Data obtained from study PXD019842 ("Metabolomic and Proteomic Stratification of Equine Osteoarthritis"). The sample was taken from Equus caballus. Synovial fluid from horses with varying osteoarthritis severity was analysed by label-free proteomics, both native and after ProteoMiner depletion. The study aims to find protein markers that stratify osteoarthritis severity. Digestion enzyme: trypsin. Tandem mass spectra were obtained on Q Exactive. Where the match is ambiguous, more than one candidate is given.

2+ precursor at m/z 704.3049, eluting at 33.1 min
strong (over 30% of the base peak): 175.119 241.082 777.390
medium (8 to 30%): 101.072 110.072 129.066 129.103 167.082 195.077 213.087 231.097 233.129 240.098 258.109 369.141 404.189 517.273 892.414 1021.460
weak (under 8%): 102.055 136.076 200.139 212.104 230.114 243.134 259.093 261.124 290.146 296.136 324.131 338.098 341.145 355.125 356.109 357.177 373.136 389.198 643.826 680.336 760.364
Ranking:
- EEQEDPYLNDR 99%
Calculated monoisotopic mass: 1406.5950 Da
Matched intensity: 80%
Bond coverage: 9 of 10
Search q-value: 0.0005
Organism: Equus caballus
Measured neutral mass: 1406.595 Da
Order taken from the database: none
Peaks accounted for: y1 at 175.119 | y2 at 290.146 | y3 at 404.189 | y4 at 517.273 | y5 at 680.336 | y6 at 777.390 | y6(2+) at 389.198 | y7 at 892.414 | y8 at 1021.460 | b2 at 259.093 | y6-NH3 at 760.364 | b2-H2O at 241.082 | b3-H2O at 369.141 | a1 at 102.055 | a2 at 231.097 | internal DP at 213.087 | internal EQ-CO at 230.114 | internal PY-CO at 233.129 | internal EQ-H2O at 240.098 | internal EQ at 258.109 | internal PY at 261.124 | internal QED-H2O at 355.125 | internal QED at 373.136 | immonium Q at 101.072 | immonium Y at 136.076